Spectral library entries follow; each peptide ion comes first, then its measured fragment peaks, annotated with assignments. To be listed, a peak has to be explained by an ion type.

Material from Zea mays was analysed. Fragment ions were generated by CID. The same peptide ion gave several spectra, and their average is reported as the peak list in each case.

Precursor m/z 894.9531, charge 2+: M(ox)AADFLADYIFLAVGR
219.077 737 b2
232.142 504 y2
331.201 325 y3
405.140 539 b4
515.323 495 y5
552.220 401 b5
662.394 577 y6
665.293 703 b6
775.468 707 y7
1124.600 999 y10
1127.502 338 b10
1237.678 422 y11
1384.754 260 y12
1557.752 273 b14
Confidence in the match: 0.99

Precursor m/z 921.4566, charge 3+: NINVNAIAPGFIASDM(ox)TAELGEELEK
276.151 60 y2
342.172 124 b3
441.240 215 b4
442.237 80 b4 M+1
518.277 69 y4
555.287 77 b5
609.293 98 b6-NH3
626.318 268 b6
647.313 143 y5
704.336 862 y6
722.372 105 b7-NH3
739.400 619 b7
793.408 192 b8-NH3
810.435 999 b8
817.419 303 y7
946.460 261 y8
1017.498 293 y9
1111.580 148 b11
1118.542 208 y10
1224.652 41 b12
1295.700 72 b13
Confidence in the match: 0.99